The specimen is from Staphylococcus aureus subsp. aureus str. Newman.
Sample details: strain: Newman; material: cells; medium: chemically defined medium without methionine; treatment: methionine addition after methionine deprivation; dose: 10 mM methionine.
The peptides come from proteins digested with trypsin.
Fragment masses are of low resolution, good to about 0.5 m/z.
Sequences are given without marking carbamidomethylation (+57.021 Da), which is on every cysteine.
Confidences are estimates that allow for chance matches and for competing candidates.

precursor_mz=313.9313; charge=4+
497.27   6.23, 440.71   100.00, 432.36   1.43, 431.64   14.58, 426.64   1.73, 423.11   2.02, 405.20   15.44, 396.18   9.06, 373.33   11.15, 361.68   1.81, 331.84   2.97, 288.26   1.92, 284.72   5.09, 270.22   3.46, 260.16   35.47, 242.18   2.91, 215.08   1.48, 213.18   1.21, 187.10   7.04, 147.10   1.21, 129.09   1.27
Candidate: GNKDHVASALIK
Conf.: high
PTMs: none
Molecular formula: C54H93N17O17
Precursor error: +2.0 ppm
Matched intensity: 89%
Backbone bonds with an ion: 3 of 11
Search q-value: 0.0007
Protein's organism: Staphylococcus aureus
Residues the ladder does not order: G1-S8, I11-K12
Annotated peaks: y2+ = 260.16, y3+ = 373.33, y3++ = 187.10, b8++ = 405.20, b9++ = 440.71, b10++ = 497.27, y2-H2O+ = 242.18, b8-H2O++ = 396.18, b9-H2O++ = 431.64